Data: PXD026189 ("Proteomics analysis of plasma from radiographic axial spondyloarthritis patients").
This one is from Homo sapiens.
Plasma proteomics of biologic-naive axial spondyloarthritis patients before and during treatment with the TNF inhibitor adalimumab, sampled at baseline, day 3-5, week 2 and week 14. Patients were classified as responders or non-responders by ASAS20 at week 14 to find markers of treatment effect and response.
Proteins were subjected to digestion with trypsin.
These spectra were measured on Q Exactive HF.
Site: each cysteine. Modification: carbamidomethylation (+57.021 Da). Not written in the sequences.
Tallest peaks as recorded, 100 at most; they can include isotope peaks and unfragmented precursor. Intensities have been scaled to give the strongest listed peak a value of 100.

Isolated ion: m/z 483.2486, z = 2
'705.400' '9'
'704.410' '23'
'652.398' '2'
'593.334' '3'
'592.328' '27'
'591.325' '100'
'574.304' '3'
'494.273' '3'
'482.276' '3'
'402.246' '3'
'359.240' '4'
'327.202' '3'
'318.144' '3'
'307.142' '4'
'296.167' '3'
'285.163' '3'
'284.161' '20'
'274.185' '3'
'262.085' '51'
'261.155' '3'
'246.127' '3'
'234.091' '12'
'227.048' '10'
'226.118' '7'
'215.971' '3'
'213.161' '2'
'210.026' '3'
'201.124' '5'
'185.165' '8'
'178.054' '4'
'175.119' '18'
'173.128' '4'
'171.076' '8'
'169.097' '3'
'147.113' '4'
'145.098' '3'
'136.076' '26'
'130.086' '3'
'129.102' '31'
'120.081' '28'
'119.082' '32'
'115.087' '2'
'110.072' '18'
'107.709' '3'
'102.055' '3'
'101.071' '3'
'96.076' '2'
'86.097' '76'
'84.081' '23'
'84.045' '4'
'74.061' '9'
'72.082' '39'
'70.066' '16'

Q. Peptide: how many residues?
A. Its length is 8 residues.

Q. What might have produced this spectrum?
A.
- TCLPGYVR (confidence 98%)

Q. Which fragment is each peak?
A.
m/z 591.325: y5
m/z 86.097: Imm-L/I
m/z 262.085: b2
m/z 72.082: Imm-V
m/z 592.328: y5 M+1
m/z 136.076: Imm-Y
m/z 704.410: y6
m/z 175.119: y1
m/z 70.066: Imm-P
m/z 234.091: a2
m/z 74.061: a1
m/z 494.273: y4
m/z 593.334: y5 M+2
m/z 574.304: y5-NH3
m/z 318.144: internal-PGY
m/z 296.167: y5++
m/z 274.185: y2

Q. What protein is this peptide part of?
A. C4b-binding protein alpha chain (C4BPA, P04003), residues 80 to 87.

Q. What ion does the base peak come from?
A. Peak m/z 591.325 -> y5: the last 5 residues (PGYVR), charge 1+.

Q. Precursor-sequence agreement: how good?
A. m/z calculated: 483.2473. Resulting error: +2.7 ppm.